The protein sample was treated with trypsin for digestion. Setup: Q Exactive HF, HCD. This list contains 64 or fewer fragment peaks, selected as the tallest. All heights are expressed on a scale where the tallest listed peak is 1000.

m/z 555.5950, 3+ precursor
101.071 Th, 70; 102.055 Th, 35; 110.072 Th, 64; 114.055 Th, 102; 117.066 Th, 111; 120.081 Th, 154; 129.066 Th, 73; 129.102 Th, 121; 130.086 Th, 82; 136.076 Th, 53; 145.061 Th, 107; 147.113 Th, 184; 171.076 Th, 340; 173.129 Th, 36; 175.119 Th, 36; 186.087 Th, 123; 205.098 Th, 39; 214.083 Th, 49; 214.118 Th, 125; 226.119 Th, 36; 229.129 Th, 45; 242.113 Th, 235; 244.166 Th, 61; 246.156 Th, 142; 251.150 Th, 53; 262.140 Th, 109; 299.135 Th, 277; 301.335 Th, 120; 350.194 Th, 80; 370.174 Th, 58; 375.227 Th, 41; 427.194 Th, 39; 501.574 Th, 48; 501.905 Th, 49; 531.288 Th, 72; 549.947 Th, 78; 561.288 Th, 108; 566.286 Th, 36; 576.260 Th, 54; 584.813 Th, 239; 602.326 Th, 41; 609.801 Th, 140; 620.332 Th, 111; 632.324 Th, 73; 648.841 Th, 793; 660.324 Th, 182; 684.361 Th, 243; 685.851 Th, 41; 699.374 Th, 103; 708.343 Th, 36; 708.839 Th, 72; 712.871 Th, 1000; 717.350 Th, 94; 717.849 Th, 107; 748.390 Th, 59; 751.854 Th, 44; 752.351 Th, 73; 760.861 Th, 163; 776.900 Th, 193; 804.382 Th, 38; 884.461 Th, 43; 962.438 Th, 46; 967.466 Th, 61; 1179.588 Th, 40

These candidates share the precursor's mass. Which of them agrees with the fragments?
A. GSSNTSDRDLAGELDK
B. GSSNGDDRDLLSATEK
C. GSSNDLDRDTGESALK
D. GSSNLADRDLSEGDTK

Answer: A
How many b and y ions does each candidate match? 12 for A, 6 for B, 6 for C and 6 for D.

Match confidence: 0.99
Ions assigned: 147.113 [y1+] | 660.324 [y12++] | 760.861 [y14++] | 609.801 [y11++] | 129.102 [y1-H2O+] | 117.066 [a2+] | 262.140 [y2+] | 561.288 [y5+] | 717.849 [y13++ M+1] | 145.061 [b2+] | 717.350 [y13++] | 130.086 [y1-NH3+] | 632.324 [y6+] | 752.351 [y14-NH3++] | 708.839 [y13-NH3++] | 214.083 [b3-H2O+] | 751.854 [y14-H2O++] | 375.227 [y3+] | 804.382 [y15++] | 708.343 [y13-H2O++] | 566.286 [y10++] | 102.055 [imm(E)]